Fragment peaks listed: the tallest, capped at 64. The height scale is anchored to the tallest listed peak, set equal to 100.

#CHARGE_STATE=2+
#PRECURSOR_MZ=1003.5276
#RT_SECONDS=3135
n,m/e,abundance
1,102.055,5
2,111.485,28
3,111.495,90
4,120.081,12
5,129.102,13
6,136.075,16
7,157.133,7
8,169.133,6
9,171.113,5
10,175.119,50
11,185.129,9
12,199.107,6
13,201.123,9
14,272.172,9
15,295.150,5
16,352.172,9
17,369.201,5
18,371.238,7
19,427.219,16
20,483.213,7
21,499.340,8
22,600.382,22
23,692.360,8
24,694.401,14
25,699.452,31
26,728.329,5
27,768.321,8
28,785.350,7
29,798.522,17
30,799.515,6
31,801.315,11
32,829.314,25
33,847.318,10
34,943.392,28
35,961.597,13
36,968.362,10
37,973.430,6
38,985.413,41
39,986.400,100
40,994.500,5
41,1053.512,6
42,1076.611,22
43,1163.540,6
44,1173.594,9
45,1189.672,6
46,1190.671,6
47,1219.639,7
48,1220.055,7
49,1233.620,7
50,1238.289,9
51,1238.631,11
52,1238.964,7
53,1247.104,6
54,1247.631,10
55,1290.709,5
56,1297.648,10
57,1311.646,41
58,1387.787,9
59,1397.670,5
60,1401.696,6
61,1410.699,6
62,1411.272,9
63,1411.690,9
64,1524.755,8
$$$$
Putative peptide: TPACFEPAIDYVVTKVPR
Estimated probability: 99%
Not ruled out: none found
Modified residues: none | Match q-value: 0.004 | Protein match: Carbamoyl phosphate synthase large chain (carB, A0A2N8HG26) | Location: 344-361 | Organism: Akkermansia muciniphila | Neutral mass: 2005.041 Da | Residues whose order the peaks leave open: T1-P2, A3-I9, D10-Y11
Annotated peaks:
y1	175.119
y2	272.172
y3	371.238
y4	499.340
y5	600.382
y6	699.452
y7	798.522
y9	1076.611
b2	199.107
a2	171.113
E immonium	102.055
F immonium	120.081
Y immonium	136.075

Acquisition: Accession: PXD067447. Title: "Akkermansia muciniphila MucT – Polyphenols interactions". The sample was taken from Akkermansia muciniphila ATCC BAA-835. Sample details: strain: MucT (ATCC BAA-835); material: cells; medium: basal medium; treatment: vehicle control; time: 12 h. The digesting enzyme was trypsin. Run on Orbitrap Exploris 480, fragmented with HCD.